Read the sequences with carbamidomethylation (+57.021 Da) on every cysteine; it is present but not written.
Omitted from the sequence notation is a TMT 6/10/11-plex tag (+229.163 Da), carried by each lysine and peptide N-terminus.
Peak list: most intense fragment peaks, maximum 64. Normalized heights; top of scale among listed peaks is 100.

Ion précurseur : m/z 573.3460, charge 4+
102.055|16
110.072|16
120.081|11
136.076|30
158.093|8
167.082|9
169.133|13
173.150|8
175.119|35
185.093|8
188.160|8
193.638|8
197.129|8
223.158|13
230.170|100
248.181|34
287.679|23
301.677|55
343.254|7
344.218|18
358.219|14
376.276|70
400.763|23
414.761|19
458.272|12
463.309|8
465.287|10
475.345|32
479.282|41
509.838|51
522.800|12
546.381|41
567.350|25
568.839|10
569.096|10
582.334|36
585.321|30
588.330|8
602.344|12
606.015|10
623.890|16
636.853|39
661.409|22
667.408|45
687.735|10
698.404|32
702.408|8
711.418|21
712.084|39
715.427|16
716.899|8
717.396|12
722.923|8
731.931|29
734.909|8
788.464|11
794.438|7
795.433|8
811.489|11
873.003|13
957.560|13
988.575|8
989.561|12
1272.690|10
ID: RSELLESLDKDAVK, 0.99
Elemental formula: C92[13C]12H179N22[15N]3O31
Monoisotopic mass: 2289.3512 Da
Error: +1.6 ppm
Matched intensity: 64%
Cleavages seen: 12 of 13
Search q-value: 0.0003
Protein's organism: Felis catus
Order not fixed by the main ion series: S2-E3
Explained peaks:
376.28 y1+
475.35 y2+
546.38 y3+
661.41 y4+
509.84 y5++
567.35 y6++
623.89 y7++
667.41 y8++
731.93 y9++
193.64 b1++
602.34 b3+
301.68 b3++
715.43 b4+
358.22 b4++
414.76 b5++
957.56 b6+
479.28 b6++
522.80 b7++
1272.69 b9+
636.85 b9++
873.00 b11++
582.33 b11+++
606.02 b12+++
722.92 y9-H2O++
585.32 b3-NH3+
698.40 b4-NH3+
811.49 b5-NH3+
568.84 precursor-H2O++++
102.06 imm E
230.17 tag ion

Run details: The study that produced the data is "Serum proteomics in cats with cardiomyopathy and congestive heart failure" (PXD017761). Taxon: Felis catus. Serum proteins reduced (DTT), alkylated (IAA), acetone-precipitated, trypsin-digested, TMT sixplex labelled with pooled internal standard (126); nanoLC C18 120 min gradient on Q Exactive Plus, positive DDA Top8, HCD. Sample conditions: material: serum. Protein digestion was performed with trypsin.